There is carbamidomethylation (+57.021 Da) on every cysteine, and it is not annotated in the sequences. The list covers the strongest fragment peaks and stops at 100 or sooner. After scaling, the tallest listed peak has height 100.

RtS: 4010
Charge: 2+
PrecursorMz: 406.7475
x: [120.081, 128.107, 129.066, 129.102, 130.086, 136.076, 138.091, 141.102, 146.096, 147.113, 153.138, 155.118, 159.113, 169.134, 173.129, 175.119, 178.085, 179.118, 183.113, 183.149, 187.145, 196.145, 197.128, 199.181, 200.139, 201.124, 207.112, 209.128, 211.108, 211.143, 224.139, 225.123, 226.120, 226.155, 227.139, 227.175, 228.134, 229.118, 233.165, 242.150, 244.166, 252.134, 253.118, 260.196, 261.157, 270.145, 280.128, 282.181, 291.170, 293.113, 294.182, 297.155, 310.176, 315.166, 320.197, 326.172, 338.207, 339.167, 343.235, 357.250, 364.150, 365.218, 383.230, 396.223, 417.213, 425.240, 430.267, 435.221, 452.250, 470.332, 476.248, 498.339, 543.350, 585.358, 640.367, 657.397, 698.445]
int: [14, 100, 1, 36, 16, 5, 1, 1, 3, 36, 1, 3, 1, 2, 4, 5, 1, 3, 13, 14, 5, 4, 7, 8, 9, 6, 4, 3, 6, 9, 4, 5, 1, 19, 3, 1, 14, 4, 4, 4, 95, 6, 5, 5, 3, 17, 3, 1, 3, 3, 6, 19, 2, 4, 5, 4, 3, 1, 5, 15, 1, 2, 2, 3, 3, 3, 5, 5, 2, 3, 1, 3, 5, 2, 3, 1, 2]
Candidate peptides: {"NIDLLPK": "99%"}
Modifications: none; Formula: C37H65N9O11; Calculated monoisotopic mass: 811.4804 Da; Precursor error: +0.1 ppm; Backbone bonds with an ion: 6 of 6; Neutral mass: 811.480 Da; Order taken from the database: none
Fragment assignments: 129.102 [y(1)-18]; 130.086 [y(1)-17]; 147.113 [y(1)]; 200.139 [a(2)]; 211.108 [b(2)-17]; 226.155 [y(2)-18]; 227.139 [y(2)-17]; 228.134 [b(2)]; 244.166 [y(2)]; 315.166 [a(3)]; 357.250 [y(3)]; 470.332 [y(4)]; 585.358 [y(5)]; 698.445 [y(6)]

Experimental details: Digestion enzyme: trypsin. Instrument of acquisition: Q Exactive.